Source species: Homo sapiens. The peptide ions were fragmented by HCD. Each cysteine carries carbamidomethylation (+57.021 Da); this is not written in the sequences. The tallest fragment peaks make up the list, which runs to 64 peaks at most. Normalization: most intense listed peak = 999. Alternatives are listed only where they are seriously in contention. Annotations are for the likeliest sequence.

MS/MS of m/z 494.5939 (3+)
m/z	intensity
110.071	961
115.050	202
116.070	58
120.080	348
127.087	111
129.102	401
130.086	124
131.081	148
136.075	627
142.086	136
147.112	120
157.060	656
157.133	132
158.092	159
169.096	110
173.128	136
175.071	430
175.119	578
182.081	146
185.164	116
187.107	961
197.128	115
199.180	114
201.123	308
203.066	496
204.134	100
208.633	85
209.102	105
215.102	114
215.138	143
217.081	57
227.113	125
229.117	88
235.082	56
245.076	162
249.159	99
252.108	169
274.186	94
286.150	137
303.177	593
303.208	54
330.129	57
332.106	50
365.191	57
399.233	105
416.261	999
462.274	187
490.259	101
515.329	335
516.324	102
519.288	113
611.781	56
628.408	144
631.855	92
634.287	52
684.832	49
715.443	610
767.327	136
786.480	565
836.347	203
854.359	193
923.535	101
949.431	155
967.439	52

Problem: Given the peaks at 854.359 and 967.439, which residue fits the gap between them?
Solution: The spacing of 113.080 matches leucine or isoleucine (L/I), whose residue mass is 113.084.

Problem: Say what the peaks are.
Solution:
m/z 175.119: y1
m/z 303.177: y3
m/z 416.261: y4
m/z 208.633: y4^2+
m/z 515.329: y5
m/z 628.408: y6
m/z 715.443: y7
m/z 786.480: y8
m/z 923.535: y9
m/z 462.274: y9^2+
m/z 519.288: y10^2+
m/z 203.066: b2
m/z 332.106: b3
m/z 767.327: b7
m/z 854.359: b8
m/z 967.439: b9
m/z 158.092: y1-17
m/z 286.150: y3-17
m/z 399.233: y4-17
m/z 836.347: b8-18
m/z 949.431: b9-18
m/z 175.071: a2
m/z 173.128: int. SL-28
m/z 201.123: int. SL
m/z 209.102: int. HA
m/z 217.081: int. DE-28
m/z 245.076: int. DE
m/z 252.108: int. NH
m/z 365.191: int. LNH
m/z 110.071: H immonium

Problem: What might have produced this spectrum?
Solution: {"SDELNHASLVLGAR": "99%"}

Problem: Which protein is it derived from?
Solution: Serine palmitoyltransferase 2 (SPTLC2, O15270), residues 258 to 271.

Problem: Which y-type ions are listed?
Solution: y1, y3, y4, y5, y6, y7, y8, y9 and y10.